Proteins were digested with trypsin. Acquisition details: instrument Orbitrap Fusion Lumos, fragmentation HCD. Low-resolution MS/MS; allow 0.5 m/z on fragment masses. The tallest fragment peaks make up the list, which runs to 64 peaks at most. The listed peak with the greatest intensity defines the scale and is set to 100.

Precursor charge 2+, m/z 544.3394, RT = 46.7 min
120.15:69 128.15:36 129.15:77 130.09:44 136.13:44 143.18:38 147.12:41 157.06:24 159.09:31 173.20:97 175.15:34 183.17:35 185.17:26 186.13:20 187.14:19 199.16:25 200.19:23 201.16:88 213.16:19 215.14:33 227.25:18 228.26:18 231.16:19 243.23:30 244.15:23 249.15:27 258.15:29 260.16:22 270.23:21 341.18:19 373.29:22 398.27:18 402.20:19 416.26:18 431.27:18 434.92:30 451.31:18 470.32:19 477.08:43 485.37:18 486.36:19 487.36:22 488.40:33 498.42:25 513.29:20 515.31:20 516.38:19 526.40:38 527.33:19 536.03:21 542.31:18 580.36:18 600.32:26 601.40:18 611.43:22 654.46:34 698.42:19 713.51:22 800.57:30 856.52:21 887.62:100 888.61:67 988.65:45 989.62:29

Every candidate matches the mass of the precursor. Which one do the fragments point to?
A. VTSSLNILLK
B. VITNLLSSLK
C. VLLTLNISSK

The answer is A.

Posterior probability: 99%
Assignments:
129.15 y1-H2O
147.12 y1
173.20 a2
183.17 b2-H2O
201.16 b2
243.23 y2-NH3
260.16 a3 or y2
270.23 b3-H2O
373.29 y3
470.32 b5-H2O
486.36 y4
488.40 b5
600.32 y5
698.42 b7-NH3
713.51 y6
800.57 y7
887.62 y8
888.61 y8 13C
988.65 y9
989.62 y9 13C